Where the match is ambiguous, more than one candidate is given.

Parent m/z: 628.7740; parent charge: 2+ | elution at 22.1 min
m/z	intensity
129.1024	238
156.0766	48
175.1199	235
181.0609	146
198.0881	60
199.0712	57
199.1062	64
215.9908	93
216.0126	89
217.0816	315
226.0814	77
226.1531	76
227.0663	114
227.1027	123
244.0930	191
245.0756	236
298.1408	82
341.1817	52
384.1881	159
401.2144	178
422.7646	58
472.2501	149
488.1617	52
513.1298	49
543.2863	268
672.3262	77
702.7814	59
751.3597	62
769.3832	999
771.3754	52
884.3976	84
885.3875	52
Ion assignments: 175.1199 [y(1)]; 199.1062 [internal PE-CO]; 217.0816 [a(2)]; 227.0663 [b(2)-H2O]; 227.1027 [internal PE]; 244.0930 [internal QD]; 245.0756 [b(2)]; 298.1408 [internal PEA]; 384.1881 [y(3)-NH3]; 401.2144 [y(3)]; 472.2501 [y(4)]; 488.1617 [b(4)]; 543.2863 [y(5)]; 672.3262 [y(6)]; 751.3597 [y(7)-H2O]; 769.3832 [y(7)]; 884.3976 [y(8)]
Best match: DEQDPEAAPER (99%)
Modified residues: none
Molecular formula: C50H77N15O23
Bonds covered: 8 of 10
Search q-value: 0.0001

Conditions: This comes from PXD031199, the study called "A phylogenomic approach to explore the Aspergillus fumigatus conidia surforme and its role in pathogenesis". Sample conditions: material: conidial surface peptides (trypsin shaving); medium: potato dextrose agar. Digestion was done with trypsin. MS used: Q Exactive HF.